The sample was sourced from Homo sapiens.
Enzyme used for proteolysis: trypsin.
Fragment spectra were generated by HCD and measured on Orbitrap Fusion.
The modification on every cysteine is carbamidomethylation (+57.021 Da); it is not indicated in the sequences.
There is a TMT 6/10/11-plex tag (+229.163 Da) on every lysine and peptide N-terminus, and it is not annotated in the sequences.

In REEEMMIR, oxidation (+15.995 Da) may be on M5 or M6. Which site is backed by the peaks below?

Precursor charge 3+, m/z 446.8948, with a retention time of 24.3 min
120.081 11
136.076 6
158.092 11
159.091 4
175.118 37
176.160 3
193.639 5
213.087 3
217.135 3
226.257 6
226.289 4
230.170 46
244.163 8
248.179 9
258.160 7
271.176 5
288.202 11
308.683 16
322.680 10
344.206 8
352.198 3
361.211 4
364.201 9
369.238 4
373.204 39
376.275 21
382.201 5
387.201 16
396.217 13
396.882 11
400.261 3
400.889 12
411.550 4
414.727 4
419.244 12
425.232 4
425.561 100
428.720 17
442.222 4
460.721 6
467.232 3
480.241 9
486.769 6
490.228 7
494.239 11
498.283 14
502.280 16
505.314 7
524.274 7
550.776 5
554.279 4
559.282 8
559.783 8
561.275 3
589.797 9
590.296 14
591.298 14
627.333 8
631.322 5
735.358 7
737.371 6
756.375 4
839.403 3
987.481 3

Judged by y(3) at 419.244 and b(5)^2 at 460.721, the fit is to M5 and not to M6. The modified residue is M5: REEEM[Oxidation]MIR.

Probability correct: 98%
Annotation: {"158.09": "y(1)-NH3", "175.12": "y(1)", "193.64": "b(1)^2", "230.17": "cleaved tag", "258.16": "b(2)^2", "271.18": "y(2)-NH3", "288.20": "y(2)", "322.68": "b(3)^2", "387.20": "b(4)^2", "419.24": "y(3)", "425.56": "precursor-CH4SO^3", "460.72": "b(5)^2", "498.28": "b(2)-NH3", "502.28": "y(4)-CH4SO", "627.33": "b(3)-NH3", "631.32": "y(5)-CH4SO", "756.38": "b(4)-NH3", "987.48": "b(6)-CH4SO"}